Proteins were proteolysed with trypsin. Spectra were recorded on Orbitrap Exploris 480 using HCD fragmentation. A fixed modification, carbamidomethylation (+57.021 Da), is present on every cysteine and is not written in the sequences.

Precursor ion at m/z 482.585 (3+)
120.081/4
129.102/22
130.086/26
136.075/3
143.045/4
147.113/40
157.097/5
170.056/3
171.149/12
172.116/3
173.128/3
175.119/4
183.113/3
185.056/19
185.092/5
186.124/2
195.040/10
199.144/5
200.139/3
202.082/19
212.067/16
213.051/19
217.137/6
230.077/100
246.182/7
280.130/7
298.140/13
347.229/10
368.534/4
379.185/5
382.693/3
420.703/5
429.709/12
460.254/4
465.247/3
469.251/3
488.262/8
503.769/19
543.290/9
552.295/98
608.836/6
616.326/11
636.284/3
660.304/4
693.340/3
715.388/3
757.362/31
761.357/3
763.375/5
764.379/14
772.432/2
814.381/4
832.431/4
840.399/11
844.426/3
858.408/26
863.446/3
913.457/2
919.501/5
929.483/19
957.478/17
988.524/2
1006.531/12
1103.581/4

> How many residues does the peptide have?
13 amino acid residues.

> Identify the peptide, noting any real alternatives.
* DNIPSFRPGDTVK (prob. 99%)

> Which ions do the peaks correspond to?
- 230.077: b2
- 552.295: y10^2
- 147.113: y1
- 130.086: y1-NH3
- 129.102: y1-H2O
- 202.082: a2
- 503.769: y9^2
- 213.051: b2-NH3
- 212.067: b2-H2O
- 1006.531: y9
- 616.326: y6
- 347.229: y3
- 543.290: y10-H2O^2
- 488.262: int(PSFR)
- 246.182: y2
- 608.836: y11^2
- 185.092: int(PS)
- 919.501: y8
- 157.097: int(PS-CO)
- 460.254: y8^2
- 368.534: y10^3
- 1103.581: y10
- 120.081: immonium F
- 988.524: y9-H2O
- 772.432: y7